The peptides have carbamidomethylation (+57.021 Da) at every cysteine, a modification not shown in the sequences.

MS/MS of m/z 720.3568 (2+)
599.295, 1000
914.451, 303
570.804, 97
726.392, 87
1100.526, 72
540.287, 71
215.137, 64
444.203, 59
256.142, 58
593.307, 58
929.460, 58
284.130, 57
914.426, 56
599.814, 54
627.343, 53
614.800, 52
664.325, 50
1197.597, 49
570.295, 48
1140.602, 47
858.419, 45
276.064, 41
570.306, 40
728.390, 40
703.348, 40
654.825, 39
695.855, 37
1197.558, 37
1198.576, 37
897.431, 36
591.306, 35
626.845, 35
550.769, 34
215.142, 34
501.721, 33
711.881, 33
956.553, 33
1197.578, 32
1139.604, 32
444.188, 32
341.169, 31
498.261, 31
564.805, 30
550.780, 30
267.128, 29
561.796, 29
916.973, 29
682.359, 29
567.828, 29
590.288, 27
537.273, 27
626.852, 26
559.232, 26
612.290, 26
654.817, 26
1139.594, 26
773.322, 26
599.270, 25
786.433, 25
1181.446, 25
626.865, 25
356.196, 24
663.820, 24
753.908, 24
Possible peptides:
1. LEPWGMSVDHLR (99%)
Chemical formula: C64H98N18O18S; Precursor error: -2.5 ppm; Explained intensity: 49%; Bond coverage: 6 of 11; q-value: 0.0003; Source protein: UBC core domain-containing protein (NEF87_003384, A0ABY6HXC4); Location: 29-40; Neutral mass: 1438.699 Da; Order taken from the database: G5-M6, S7-V8, D9-R12
Peak labels:
599.295, 1000 <y10^2+>
914.451, 303 <y8>
570.804, 97 <unknown>
726.392, 87 <y6>
1100.526, 72 <y9>
540.287, 71 <y4>
215.137, 64 <a2>
444.203, 59 <unknown>
256.142, 58 <unknown>
593.307, 58 <unknown>
929.460, 58 <unknown>
284.130, 57 <unknown>
914.426, 56 <unknown>
599.814, 54 <unknown>
627.343, 53 <unknown>
614.800, 52 <unknown>
664.325, 50 <unknown>
1197.597, 49 <unknown>
570.295, 48 <unknown>
1140.602, 47 <unknown>
858.419, 45 <unknown>
276.064, 41 <unknown>
570.306, 40 <unknown>
728.390, 40 <unknown>
703.348, 40 <unknown>
654.825, 39 <unknown>
695.855, 37 <unknown>
1197.558, 37 <unknown>
1198.576, 37 <y10 iso1>
897.431, 36 <y8-17>
591.306, 35 <unknown>
626.845, 35 <unknown>
550.769, 34 <y9^2+>
215.142, 34 <unknown>
501.721, 33 <unknown>
711.881, 33 <unknown>
956.553, 33 <unknown>
1197.578, 32 <y10>
1139.604, 32 <unknown>
444.188, 32 <unknown>
341.169, 31 <unknown>
498.261, 31 <unknown>
564.805, 30 <unknown>
550.780, 30 <unknown>
267.128, 29 <unknown>
561.796, 29 <unknown>
916.973, 29 <unknown>
682.359, 29 <unknown>
567.828, 29 <unknown>
590.288, 27 <y10-18^2+>
537.273, 27 <unknown>
626.852, 26 <unknown>
559.232, 26 <internal PWGMS>
612.290, 26 <unknown>
654.817, 26 <y11-18^2+>
1139.594, 26 <unknown>
773.322, 26 <unknown>
599.270, 25 <unknown>
786.433, 25 <unknown>
1181.446, 25 <unknown>
626.865, 25 <unknown>
356.196, 24 <unknown>
663.820, 24 <y11^2+>
753.908, 24 <unknown>

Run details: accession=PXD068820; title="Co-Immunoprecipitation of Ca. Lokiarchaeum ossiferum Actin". Origin (species): Candidatus Lokiarchaeum ossiferum. Sample conditions: material: formaldehyde-crosslinked cell lysate; treatment: anti-Lokiactin antibody pull-down; extract: immunoprecipitation, on-bead digest. The digest was prepared with trypsin. Measurements were performed with timsTOF HT as the instrument.